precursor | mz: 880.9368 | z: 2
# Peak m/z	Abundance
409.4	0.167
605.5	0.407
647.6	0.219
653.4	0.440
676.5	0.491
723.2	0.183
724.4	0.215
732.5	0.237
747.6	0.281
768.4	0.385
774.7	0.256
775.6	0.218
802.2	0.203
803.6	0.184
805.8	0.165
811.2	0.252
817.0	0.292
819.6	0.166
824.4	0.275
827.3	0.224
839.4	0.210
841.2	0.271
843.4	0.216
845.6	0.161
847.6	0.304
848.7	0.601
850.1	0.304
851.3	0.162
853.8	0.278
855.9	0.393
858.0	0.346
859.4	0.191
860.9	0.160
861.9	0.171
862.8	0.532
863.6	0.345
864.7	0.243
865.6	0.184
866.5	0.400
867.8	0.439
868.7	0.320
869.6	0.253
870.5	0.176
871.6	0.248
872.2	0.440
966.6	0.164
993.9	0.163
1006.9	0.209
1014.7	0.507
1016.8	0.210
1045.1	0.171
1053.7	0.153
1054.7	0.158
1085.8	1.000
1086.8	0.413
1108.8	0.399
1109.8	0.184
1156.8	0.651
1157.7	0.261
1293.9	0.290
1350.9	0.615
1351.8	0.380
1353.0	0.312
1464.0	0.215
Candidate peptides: {"(+42.01)-ALALGHAAFVDEDYAR": 0.99}
Mods: acetylation on the N-terminus
Precursor error: +3.5 ppm
Cleavages seen: 10 of 15
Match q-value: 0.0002
Stretches of unproven order: A1-A3, E12-D13, Y14-R16
Interpreted peaks: 409.4 y3 | 653.4 y5 | 867.8 y7 | 1014.7 y8 | 1085.8 y9 | 1156.8 y10 | 1293.9 y11 | 647.6 y11(2+) | 1350.9 y12 | 1464.0 y13 | 732.5 y13(2+) | 605.5 b6 | 676.5 b7 | 747.6 b8 | 993.9 b10 | 1108.8 b11 | 872.2 parent-H2O(2+) | 1086.8 y9 isotope | 1109.8 b11 isotope | 1157.7 y10 isotope | 1351.8 y12 isotope

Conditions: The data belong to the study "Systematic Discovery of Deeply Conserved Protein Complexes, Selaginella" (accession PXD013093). The sample was sourced from Selaginella moellendorffii. Sample conditions: run type: fraction series; material: green tissue; extract: native protein extract, size exclusion chromatography; fraction: SEC fraction 12. Proteolysis was carried out with trypsin. The instrument in this experiment was Orbitrap Fusion Lumos. Low-resolution MS/MS; allow 0.5 m/z on fragment masses.